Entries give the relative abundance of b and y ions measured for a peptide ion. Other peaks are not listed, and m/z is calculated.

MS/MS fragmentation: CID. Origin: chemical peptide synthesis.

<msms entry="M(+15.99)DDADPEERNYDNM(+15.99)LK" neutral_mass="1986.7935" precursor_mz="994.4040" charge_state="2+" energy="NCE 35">
<data>
  <pt mz="521.275" intensity="24.13" ion="y4"/>
  <pt mz="564.161" intensity="34.47" ion="b5"/>
  <pt mz="599.780" intensity="3.45" ion="y9++"/>
  <pt mz="712.827" intensity="100.00" ion="y11++"/>
  <pt mz="790.256" intensity="3.45" ion="b7"/>
  <pt mz="805.859" intensity="31.03" ion="y13++"/>
  <pt mz="863.373" intensity="41.38" ion="y14++"/>
  <pt mz="864.809" intensity="6.90" ion="b14++"/>
  <pt mz="913.408" intensity="3.45" ion="y7"/>
  <pt mz="919.299" intensity="6.90" ion="b8"/>
  <pt mz="921.351" intensity="13.79" ion="b15++"/>
  <pt mz="1069.510" intensity="6.90" ion="y8"/>
  <pt mz="1198.552" intensity="10.35" ion="y9"/>
  <pt mz="1424.647" intensity="68.95" ion="y11"/>
  <pt mz="1467.533" intensity="48.27" ion="b12"/>
</data>
</msms>

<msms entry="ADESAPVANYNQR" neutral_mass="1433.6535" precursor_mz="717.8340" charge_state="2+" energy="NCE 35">
<data>
  <pt mz="303.178" intensity="2.00" ion="y2"/>
  <pt mz="316.114" intensity="1.00" ion="b3"/>
  <pt mz="403.146" intensity="2.00" ion="b4"/>
  <pt mz="417.220" intensity="9.00" ion="y3"/>
  <pt mz="474.183" intensity="20.00" ion="b5"/>
  <pt mz="481.246" intensity="8.00" ion="y8++"/>
  <pt mz="516.765" intensity="2.00" ion="y9++"/>
  <pt mz="560.281" intensity="1.00" ion="y10++"/>
  <pt mz="571.236" intensity="6.00" ion="b6"/>
  <pt mz="580.284" intensity="5.00" ion="y4"/>
  <pt mz="624.802" intensity="4.00" ion="y11++"/>
  <pt mz="670.304" intensity="10.00" ion="b7"/>
  <pt mz="682.315" intensity="9.00" ion="y12++"/>
  <pt mz="694.327" intensity="15.00" ion="y5"/>
  <pt mz="741.341" intensity="4.00" ion="b8"/>
  <pt mz="765.364" intensity="20.00" ion="y6"/>
  <pt mz="855.384" intensity="6.00" ion="b9"/>
  <pt mz="864.432" intensity="1.00" ion="y7"/>
  <pt mz="961.485" intensity="100.00" ion="y8"/>
  <pt mz="1018.448" intensity="4.00" ion="b10"/>
  <pt mz="1032.522" intensity="6.00" ion="y9"/>
  <pt mz="1119.554" intensity="2.00" ion="y10"/>
  <pt mz="1260.549" intensity="1.00" ion="b12"/>
</data>
</msms>

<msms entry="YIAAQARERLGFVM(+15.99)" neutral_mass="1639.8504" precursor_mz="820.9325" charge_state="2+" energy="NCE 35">
<data>
  <pt mz="265.122" intensity="2.00" ion="y2"/>
  <pt mz="277.155" intensity="4.00" ion="b2"/>
  <pt mz="348.192" intensity="4.00" ion="b3"/>
  <pt mz="419.229" intensity="2.00" ion="b4"/>
  <pt mz="469.212" intensity="1.00" ion="y4"/>
  <pt mz="530.288" intensity="9.00" ion="b9++"/>
  <pt mz="547.287" intensity="2.00" ion="b5"/>
  <pt mz="547.792" intensity="1.00" ion="y9++"/>
  <pt mz="582.296" intensity="2.00" ion="y5"/>
  <pt mz="586.830" intensity="3.00" ion="b10++"/>
  <pt mz="611.822" intensity="2.00" ion="y10++"/>
  <pt mz="615.341" intensity="7.00" ion="b11++"/>
  <pt mz="618.325" intensity="2.00" ion="b6"/>
  <pt mz="647.340" intensity="2.00" ion="y11++"/>
  <pt mz="682.859" intensity="3.00" ion="y12++"/>
  <pt mz="688.875" intensity="11.00" ion="b12++"/>
  <pt mz="738.397" intensity="100.00" ion="y6"/>
  <pt mz="774.426" intensity="7.00" ion="b7"/>
  <pt mz="867.439" intensity="4.00" ion="y7"/>
  <pt mz="903.468" intensity="18.99" ion="b8"/>
  <pt mz="1059.569" intensity="5.00" ion="b9"/>
  <pt mz="1094.578" intensity="1.00" ion="y9"/>
</data>
</msms>

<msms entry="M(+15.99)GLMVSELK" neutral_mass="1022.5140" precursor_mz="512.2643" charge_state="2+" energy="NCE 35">
<data>
  <pt mz="147.113" intensity="1.11" ion="y1"/>
  <pt mz="205.064" intensity="17.77" ion="b2"/>
  <pt mz="260.197" intensity="12.22" ion="y2"/>
  <pt mz="288.174" intensity="1.11" ion="y5++"/>
  <pt mz="318.148" intensity="47.78" ion="b3"/>
  <pt mz="353.694" intensity="2.22" ion="y6++"/>
  <pt mz="389.239" intensity="4.44" ion="y3"/>
  <pt mz="410.236" intensity="2.22" ion="y7++"/>
  <pt mz="438.747" intensity="1.11" ion="y8++"/>
  <pt mz="449.189" intensity="14.44" ion="b4"/>
  <pt mz="476.271" intensity="39.99" ion="y4"/>
  <pt mz="548.257" intensity="12.22" ion="b5"/>
  <pt mz="575.340" intensity="35.55" ion="y5"/>
  <pt mz="635.289" intensity="3.33" ion="b6"/>
  <pt mz="706.380" intensity="100.00" ion="y6"/>
  <pt mz="764.332" intensity="11.11" ion="b7"/>
  <pt mz="819.464" intensity="11.11" ion="y7"/>
  <pt mz="876.486" intensity="8.89" ion="y8"/>
  <pt mz="877.416" intensity="11.11" ion="b8"/>
</data>
</msms>

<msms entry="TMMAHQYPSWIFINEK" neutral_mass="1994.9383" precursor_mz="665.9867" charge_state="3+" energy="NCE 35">
<data>
  <pt mz="233.095" intensity="5.00" ion="b2"/>
  <pt mz="276.155" intensity="1.00" ion="y2"/>
  <pt mz="325.679" intensity="3.00" ion="y5++"/>
  <pt mz="364.136" intensity="1.00" ion="b3"/>
  <pt mz="382.221" intensity="7.00" ion="y6++"/>
  <pt mz="390.198" intensity="10.00" ion="y3"/>
  <pt mz="432.181" intensity="6.00" ion="b7++"/>
  <pt mz="475.261" intensity="12.00" ion="y7++"/>
  <pt mz="480.707" intensity="4.00" ion="b8++"/>
  <pt mz="503.282" intensity="24.00" ion="y4"/>
  <pt mz="518.777" intensity="1.00" ion="y8++"/>
  <pt mz="524.223" intensity="10.00" ion="b9++"/>
  <pt mz="567.303" intensity="47.00" ion="y9++"/>
  <pt mz="572.232" intensity="2.00" ion="b5"/>
  <pt mz="617.263" intensity="58.01" ion="b10++"/>
  <pt mz="648.835" intensity="13.00" ion="y10++"/>
  <pt mz="650.351" intensity="100.00" ion="y5"/>
  <pt mz="673.805" intensity="8.00" ion="b11++"/>
  <pt mz="700.291" intensity="3.00" ion="b6"/>
  <pt mz="712.864" intensity="1.00" ion="y11++"/>
  <pt mz="747.339" intensity="36.01" ion="b12++"/>
  <pt mz="763.435" intensity="49.00" ion="y6"/>
  <pt mz="781.394" intensity="3.00" ion="y12++"/>
  <pt mz="803.881" intensity="14.00" ion="b13++"/>
  <pt mz="816.912" intensity="5.00" ion="y13++"/>
  <pt mz="860.902" intensity="2.00" ion="b14++"/>
  <pt mz="863.354" intensity="32.01" ion="b7"/>
  <pt mz="882.432" intensity="56.01" ion="y14++"/>
  <pt mz="925.424" intensity="2.00" ion="b15++"/>
  <pt mz="947.953" intensity="2.00" ion="y15++"/>
  <pt mz="949.514" intensity="13.00" ion="y7"/>
  <pt mz="1036.546" intensity="9.00" ion="y8"/>
  <pt mz="1047.439" intensity="12.00" ion="b9"/>
  <pt mz="1133.599" intensity="6.00" ion="y9"/>
  <pt mz="1233.518" intensity="7.00" ion="b10"/>
</data>
</msms>